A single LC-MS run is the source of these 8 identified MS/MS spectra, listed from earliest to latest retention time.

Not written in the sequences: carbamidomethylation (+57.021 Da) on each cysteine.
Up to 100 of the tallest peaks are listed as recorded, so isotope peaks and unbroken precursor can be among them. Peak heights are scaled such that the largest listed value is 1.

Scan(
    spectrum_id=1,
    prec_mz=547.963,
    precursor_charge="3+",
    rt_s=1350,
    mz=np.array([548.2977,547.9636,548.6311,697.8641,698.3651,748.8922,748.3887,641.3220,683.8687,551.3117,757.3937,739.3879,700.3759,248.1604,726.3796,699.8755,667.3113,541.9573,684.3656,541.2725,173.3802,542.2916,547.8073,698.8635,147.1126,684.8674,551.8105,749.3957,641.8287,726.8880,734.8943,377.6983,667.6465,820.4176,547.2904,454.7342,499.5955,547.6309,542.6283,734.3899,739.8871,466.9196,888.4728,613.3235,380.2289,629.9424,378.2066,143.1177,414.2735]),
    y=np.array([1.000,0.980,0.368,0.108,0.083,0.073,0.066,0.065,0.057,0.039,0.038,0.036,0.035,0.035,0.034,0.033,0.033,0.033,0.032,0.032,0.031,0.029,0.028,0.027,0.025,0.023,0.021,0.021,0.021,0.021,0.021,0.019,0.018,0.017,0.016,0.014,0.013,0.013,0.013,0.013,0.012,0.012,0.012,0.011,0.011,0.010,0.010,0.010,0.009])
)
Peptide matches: {"SRPAEGRPELMGITK": "90%"}
Bonds covered: 6 of 14; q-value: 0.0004; From protein: DNA-directed RNA polymerase subunit beta' (rpoC, A0A0D8FX28); Taxon: Ferrimicrobium acidiphilum; Observed mass: 1640.867 Da
Fragment matches: 147.1126 y(1), 248.1604 y(2), 377.6983 b(7)^2, 466.9196 y(13)^3, 541.2725 b(5), 541.9573 precursor-H2O^3, 542.2916 precursor-H2O^3+i, 542.6283 precursor-H2O^3+2i, 547.9636 precursor^3, 548.2977 precursor^3+i, 548.6311 precursor^3+2i, 551.3117 y(10)^2, 551.8105 y(10)^2+i, 641.3220 b(12)^2, 641.8287 b(12)^2+i, 697.8641 b(13)^2, 698.3651 b(13)^2+i, 698.8635 b(13)^2+2i, 699.8755 y(13)^2, 700.3759 y(13)^2+i, 739.3879 b(14)-H2O^2, 739.8871 b(14)-H2O^2+i, 748.3887 b(14)^2, 748.8922 b(14)^2+i, 749.3957 b(14)^2+2i

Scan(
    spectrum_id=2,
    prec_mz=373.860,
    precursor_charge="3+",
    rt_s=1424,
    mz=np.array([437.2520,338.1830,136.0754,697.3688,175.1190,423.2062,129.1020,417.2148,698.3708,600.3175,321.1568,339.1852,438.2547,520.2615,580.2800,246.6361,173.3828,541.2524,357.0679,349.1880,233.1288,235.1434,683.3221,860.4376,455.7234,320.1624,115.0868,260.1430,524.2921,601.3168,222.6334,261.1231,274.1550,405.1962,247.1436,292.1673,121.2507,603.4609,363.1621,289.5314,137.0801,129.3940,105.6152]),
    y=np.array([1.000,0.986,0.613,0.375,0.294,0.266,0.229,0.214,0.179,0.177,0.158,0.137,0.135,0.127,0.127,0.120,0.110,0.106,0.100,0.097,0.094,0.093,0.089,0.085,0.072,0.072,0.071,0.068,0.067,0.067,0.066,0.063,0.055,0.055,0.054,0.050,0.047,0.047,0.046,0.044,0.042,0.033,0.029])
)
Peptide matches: {"MKYPYVYR": "99%"}
Bonds covered: 6 of 7; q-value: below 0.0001; From protein: Leucine-binding protein domain-containing protein (FEAC_21700, A0A0D8FSZ8); Taxon: Ferrimicrobium acidiphilum; Observed mass: 1118.558 Da
Fragment matches: 136.0754 imm(Y), 137.0801 imm(Y)+i, 175.1190 y(1), 233.1288 y(5)^3, 260.1430 b(2), 261.1231 int(YP), 292.1673 int(KY), 321.1568 y(2)-NH3, 338.1830 y(2), 339.1852 y(2)+i, 349.1880 y(5)^2, 405.1962 b(3)-H2O, 423.2062 b(3), 437.2520 y(3), 438.2547 y(3)+i, 520.2615 b(4), 600.3175 y(4), 601.3168 y(4)+i, 683.3221 b(5), 697.3688 y(5), 698.3708 y(5)+i, 860.4376 y(6)

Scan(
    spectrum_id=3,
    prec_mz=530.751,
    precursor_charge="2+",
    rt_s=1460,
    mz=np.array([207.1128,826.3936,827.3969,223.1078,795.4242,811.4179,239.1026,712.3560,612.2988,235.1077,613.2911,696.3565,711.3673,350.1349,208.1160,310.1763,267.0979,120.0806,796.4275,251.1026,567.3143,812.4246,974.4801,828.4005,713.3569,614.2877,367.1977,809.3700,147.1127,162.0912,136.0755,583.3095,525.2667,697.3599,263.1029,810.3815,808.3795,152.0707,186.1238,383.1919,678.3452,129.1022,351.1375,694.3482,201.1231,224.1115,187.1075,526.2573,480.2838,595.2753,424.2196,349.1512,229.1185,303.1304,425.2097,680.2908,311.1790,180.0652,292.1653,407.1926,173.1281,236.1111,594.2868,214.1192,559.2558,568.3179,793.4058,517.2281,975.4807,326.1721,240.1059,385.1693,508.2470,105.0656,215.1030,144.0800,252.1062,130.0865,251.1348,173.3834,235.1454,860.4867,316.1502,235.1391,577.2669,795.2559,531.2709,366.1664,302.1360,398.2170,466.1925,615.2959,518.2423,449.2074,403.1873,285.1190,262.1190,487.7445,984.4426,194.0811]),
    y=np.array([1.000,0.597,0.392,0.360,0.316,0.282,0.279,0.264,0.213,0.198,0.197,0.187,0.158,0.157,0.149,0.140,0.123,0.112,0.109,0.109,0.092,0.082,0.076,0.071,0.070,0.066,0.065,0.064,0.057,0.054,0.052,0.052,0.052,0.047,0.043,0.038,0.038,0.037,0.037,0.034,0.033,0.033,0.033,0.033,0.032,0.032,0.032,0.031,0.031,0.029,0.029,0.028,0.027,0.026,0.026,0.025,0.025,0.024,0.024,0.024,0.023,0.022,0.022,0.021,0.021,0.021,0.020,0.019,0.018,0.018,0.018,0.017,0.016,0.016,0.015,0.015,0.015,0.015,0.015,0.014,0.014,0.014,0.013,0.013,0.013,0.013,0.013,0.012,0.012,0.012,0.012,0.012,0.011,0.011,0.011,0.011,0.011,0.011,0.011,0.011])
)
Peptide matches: {"SFN[+0.9840]VSTNYK": "98%"}
Bonds covered: 7 of 8; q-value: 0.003; From protein: non-specific serine/threonine protein kinase (pknB1, A0A0D8FTE6); Taxon: Ferrimicrobium acidiphilum; Observed mass: 1059.487 Da
Fragment matches: 120.0806 imm(F), 129.1022 y(1)-H2O, 130.0865 y(1)-NH3, 136.0755 imm(Y), 147.1127 y(1), 187.1075 int(VS), 207.1128 a(2), 208.1160 a(2)+i, 215.1030 int(N[+0.9840]V), 235.1077 b(2), 236.1111 b(2)+i, 263.1029 int(FN[+0.9840]), 285.1190 int(STN-H2O), 292.1653 y(2)-H2O, 302.1360 int(N[+0.9840]VS), 303.1304 int(STN), 310.1763 y(2), 311.1790 y(2)+i, 350.1349 b(3), 351.1375 b(3)+i, 407.1926 y(3)-NH3, 424.2196 y(3), 449.2074 b(4), 466.1925 int(STNY), 525.2667 y(4), 594.2868 y(5)-H2O, 595.2753 y(5)-NH3, 612.2988 y(5), 711.3673 y(6), 808.3795 y(7)-H2O, 809.3700 y(7)-NH3, 826.3936 y(7), 827.3969 y(7)+i, 828.4005 y(7)+2i

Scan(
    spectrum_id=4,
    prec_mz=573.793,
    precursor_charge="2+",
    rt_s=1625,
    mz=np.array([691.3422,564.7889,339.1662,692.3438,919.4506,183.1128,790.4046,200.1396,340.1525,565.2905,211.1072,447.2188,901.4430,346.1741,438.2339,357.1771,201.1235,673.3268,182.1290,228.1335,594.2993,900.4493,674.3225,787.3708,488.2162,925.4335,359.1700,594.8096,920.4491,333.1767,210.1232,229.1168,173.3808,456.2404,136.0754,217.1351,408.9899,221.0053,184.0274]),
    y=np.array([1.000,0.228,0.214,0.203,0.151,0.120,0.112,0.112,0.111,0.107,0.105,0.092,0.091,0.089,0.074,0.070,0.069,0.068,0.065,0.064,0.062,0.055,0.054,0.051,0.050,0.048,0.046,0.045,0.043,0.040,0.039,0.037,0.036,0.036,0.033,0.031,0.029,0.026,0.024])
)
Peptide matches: {"QVQ[+0.9840]VPFNEGK": "98%"}
Bonds covered: 5 of 9; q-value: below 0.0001; From protein: PDZ domain (Also known as DHR or GLGF) (FEAC_18940, A0A0D8FT06); Taxon: Ferrimicrobium acidiphilum; Observed mass: 1145.571 Da
Fragment matches: 200.1396 a(2), 201.1235 int(VQ[+0.9840]-CO), 210.1232 b(2)-H2O, 211.1072 b(2)-NH3, 228.1335 b(2), 229.1168 int(VQ[+0.9840]), 333.1767 y(3), 339.1662 b(3)-H2O, 340.1525 b(3)-NH3, 346.1741 y(6)^2, 357.1771 b(3), 359.1700 int(PFN), 438.2339 b(4)-H2O, 447.2188 y(4), 456.2404 b(4), 488.2162 int(PFNE), 564.7889 precursor-H2O^2, 565.2905 precursor-H2O^2+i, 673.3268 y(6)-H2O, 691.3422 y(6), 692.3438 y(6)+i, 790.4046 y(7), 901.4430 y(8)-H2O, 919.4506 y(8), 920.4491 y(8)+i, 925.4335 b(8)-H2O

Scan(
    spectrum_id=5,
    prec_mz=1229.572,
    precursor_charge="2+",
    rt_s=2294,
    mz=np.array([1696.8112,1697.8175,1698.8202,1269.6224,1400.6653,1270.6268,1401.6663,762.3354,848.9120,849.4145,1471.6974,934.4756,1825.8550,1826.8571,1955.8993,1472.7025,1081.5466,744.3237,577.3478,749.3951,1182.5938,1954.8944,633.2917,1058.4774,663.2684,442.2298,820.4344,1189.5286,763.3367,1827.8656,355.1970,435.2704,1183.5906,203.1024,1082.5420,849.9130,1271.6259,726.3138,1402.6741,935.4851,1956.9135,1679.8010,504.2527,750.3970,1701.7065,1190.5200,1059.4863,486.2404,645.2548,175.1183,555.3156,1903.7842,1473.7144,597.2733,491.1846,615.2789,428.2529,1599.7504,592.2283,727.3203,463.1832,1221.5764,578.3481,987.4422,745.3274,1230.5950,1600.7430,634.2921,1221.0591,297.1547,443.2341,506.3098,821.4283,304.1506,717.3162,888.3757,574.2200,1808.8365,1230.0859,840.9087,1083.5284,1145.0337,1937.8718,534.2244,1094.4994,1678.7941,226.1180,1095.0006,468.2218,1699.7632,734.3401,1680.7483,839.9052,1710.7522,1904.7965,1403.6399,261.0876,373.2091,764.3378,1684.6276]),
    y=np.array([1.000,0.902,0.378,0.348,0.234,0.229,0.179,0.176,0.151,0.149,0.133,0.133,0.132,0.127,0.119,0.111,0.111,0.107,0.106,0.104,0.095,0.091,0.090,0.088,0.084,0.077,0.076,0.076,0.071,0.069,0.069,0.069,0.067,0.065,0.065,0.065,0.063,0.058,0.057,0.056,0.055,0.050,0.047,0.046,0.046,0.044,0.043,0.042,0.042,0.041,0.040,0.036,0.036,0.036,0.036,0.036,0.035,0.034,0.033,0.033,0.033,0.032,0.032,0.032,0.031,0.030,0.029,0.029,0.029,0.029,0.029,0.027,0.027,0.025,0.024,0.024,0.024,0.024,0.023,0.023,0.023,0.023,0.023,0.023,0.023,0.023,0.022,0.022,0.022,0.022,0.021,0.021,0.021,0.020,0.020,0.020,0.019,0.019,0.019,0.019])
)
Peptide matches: {"AVTTMEEPQAMSTFNAGDAAFLR": "99%"}
Bonds covered: 17 of 22; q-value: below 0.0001; From protein: Putative ABC transporter-binding protein (FEAC_27220, A0A0D8FQH5); Taxon: Ferrimicrobium acidiphilum; Observed mass: 2457.129 Da
Fragment matches: 175.1183 y(1), 203.1024 int(TT), 226.1180 int(PQ), 297.1547 int(PQA), 355.1970 b(4)-H2O, 373.2091 b(4), 435.2704 y(3), 463.1832 int(TTME), 486.2404 b(5)-H2O, 491.1846 int(TMEE), 504.2527 b(5), 506.3098 y(4), 577.3478 y(5), 578.3481 y(5)+i, 615.2789 b(6)-H2O, 633.2917 b(6), 634.2921 b(6)+i, 734.3401 a(7), 744.3237 b(7)-H2O, 745.3274 b(7)-H2O+i, 749.3951 y(7), 750.3970 y(7)+i, 762.3354 b(7), 763.3367 b(7)+i, 764.3378 b(7)+2i, 820.4344 y(8), 839.9052 y(16)-H2O^2, 848.9120 y(16)^2, 849.4145 y(16)^2+i, 849.9130 y(16)^2+2i, 934.4756 y(9), 935.4851 y(9)+i, 987.4422 b(9), 1058.4774 b(10), 1059.4863 b(10)+i, 1081.5466 y(10), 1082.5420 y(10)+i, 1182.5938 y(11), 1183.5906 y(11)+i, 1189.5286 b(11), 1221.0591 precursor-NH3^2, 1269.6224 y(12), 1270.6268 y(12)+i, 1271.6259 y(12)+2i, 1400.6653 y(13), 1401.6663 y(13)+i, 1402.6741 y(13)+2i, 1471.6974 y(14), 1472.7025 y(14)+i, 1473.7144 y(14)+2i, 1599.7504 y(15), 1600.7430 y(15)+i, 1678.7941 y(16)-H2O, 1679.8010 y(16)-NH3, 1696.8112 y(16), 1697.8175 y(16)+i, 1698.8202 y(16)+2i, 1808.8365 y(17)-NH3, 1825.8550 y(17), 1826.8571 y(17)+i, 1827.8656 y(17)+2i, 1937.8718 y(18)-NH3, 1954.8944 y(18), 1955.8993 y(18)+i, 1956.9135 y(18)+2i

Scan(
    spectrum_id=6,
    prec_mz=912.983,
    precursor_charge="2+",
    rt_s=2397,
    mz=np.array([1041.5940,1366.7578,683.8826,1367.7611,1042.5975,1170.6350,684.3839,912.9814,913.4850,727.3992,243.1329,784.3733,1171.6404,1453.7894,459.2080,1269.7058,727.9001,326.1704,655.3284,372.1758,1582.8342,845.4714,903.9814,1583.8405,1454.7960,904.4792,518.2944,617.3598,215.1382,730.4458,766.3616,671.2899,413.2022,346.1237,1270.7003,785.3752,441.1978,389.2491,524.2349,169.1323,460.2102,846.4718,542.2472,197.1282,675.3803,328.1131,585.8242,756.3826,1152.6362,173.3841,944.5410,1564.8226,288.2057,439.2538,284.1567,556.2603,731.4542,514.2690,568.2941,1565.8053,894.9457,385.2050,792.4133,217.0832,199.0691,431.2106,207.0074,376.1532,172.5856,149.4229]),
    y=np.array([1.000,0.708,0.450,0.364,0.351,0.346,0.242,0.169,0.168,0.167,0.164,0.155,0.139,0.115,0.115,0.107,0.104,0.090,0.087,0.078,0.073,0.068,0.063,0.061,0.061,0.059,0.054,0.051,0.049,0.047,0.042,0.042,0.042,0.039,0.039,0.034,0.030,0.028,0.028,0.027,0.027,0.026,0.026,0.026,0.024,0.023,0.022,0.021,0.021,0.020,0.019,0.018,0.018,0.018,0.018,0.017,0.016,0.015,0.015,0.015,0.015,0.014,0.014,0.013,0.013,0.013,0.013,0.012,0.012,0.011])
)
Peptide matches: {"IEESPVEPVDIVETLR": "99%"}
Bonds covered: 13 of 15; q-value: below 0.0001; From protein: Inositol-3-phosphate synthase (ino1, A0A0D8FT57); Taxon: Ferrimicrobium acidiphilum; Observed mass: 1823.951 Da
Fragment matches: 169.1323 int(PV-CO), 197.1282 int(PV), 215.1382 a(2), 217.0832 int(ES), 243.1329 b(2), 288.2057 y(2), 326.1704 int(PVE), 328.1131 int(EES-H2O), 346.1237 int(EES), 372.1758 b(3), 389.2491 y(3), 413.2022 int(ESPV), 431.2106 a(4), 441.1978 b(4)-H2O, 459.2080 b(4), 460.2102 b(4)+i, 518.2944 y(4), 556.2603 b(5), 585.8242 y(10)^2, 617.3598 y(5), 655.3284 b(6), 683.8826 y(12)^2, 684.3839 y(12)^2+i, 727.3992 y(13)^2, 727.9001 y(13)^2+i, 730.4458 y(6), 731.4542 y(6)+i, 756.3826 a(7), 766.3616 b(7)-H2O, 784.3733 b(7), 785.3752 b(7)+i, 845.4714 y(7), 846.4718 y(7)+i, 903.9814 precursor-H2O^2, 904.4792 precursor-H2O^2+i, 912.9814 precursor^2, 913.4850 precursor^2+i, 944.5410 y(8), 1041.5940 y(9), 1042.5975 y(9)+i, 1152.6362 y(10)-H2O, 1170.6350 y(10), 1171.6404 y(10)+i, 1269.7058 y(11), 1270.7003 y(11)+i, 1366.7578 y(12), 1367.7611 y(12)+i, 1453.7894 y(13), 1454.7960 y(13)+i, 1564.8226 y(14)-H2O, 1565.8053 y(14)-NH3, 1582.8342 y(14), 1583.8405 y(14)+i

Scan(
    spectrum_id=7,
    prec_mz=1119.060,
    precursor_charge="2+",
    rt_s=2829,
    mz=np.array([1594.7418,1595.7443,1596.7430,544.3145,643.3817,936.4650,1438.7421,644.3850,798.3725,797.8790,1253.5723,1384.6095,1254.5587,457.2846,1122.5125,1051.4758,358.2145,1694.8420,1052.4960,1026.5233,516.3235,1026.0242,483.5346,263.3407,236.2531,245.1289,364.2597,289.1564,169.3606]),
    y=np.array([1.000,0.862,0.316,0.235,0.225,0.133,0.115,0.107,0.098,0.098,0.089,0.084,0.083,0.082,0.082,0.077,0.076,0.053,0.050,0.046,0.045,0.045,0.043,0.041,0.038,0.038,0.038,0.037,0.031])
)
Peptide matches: {"VSPFLVPLMMAN[+0.9840]SNAASISMR": "90%"}
Bonds covered: 8 of 20; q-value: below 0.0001; From protein: 3-oxoacyl-[acyl-carrier-protein] synthase 2 (fabF2, A0A0D8FRM2); Taxon: Ferrimicrobium acidiphilum; Observed mass: 2236.105 Da
Fragment matches: 245.1289 int(PF), 358.2145 int(PFL), 457.2846 int(PFLV), 516.3235 a(5), 544.3145 b(5), 643.3817 b(6), 644.3850 b(6)+i, 797.8790 y(15)^2, 936.4650 y(9), 1026.0242 y(19)^2, 1026.5233 y(19)^2+i, 1051.4758 y(10), 1122.5125 y(11), 1253.5723 y(12), 1384.6095 y(13), 1594.7418 y(15), 1595.7443 y(15)+i, 1596.7430 y(15)+2i

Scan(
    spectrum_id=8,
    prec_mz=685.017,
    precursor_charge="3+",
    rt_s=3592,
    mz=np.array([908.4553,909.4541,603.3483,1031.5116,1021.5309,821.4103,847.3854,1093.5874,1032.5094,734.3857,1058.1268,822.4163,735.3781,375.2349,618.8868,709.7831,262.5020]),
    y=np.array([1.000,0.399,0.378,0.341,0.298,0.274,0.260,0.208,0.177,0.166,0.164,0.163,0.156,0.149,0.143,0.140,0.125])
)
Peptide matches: {"EAEFAALDLAISSMIDSLR as its M+1 isotope": "90%"}
Bonds covered: 7 of 18; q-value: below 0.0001; From protein: histidine kinase (cssS, A0A0D8FSL2); Taxon: Ferrimicrobium acidiphilum; Observed mass: 2052.029 Da (M+1 peak)
Fragment matches: 375.2349 y(3), 603.3483 y(5), 734.3857 y(6), 821.4103 y(7), 822.4163 y(7)+i, 847.3854 b(8), 908.4553 y(8), 909.4541 y(8)+i, 1021.5309 y(9), 1031.5116 b(10), 1032.5094 b(10)+i

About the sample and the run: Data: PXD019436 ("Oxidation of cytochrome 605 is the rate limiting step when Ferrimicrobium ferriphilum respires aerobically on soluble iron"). Sample: Ferrimicrobium acidiphilum DSM 19497. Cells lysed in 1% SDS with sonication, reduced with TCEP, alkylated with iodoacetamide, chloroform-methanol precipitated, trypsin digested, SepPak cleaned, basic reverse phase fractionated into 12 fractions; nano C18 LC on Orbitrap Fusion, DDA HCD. Experimental condition: strain: DSM 19497; material: cells. The digest was prepared with trypsin. Tandem mass spectra were obtained on Orbitrap Fusion by means of HCD fragmentation.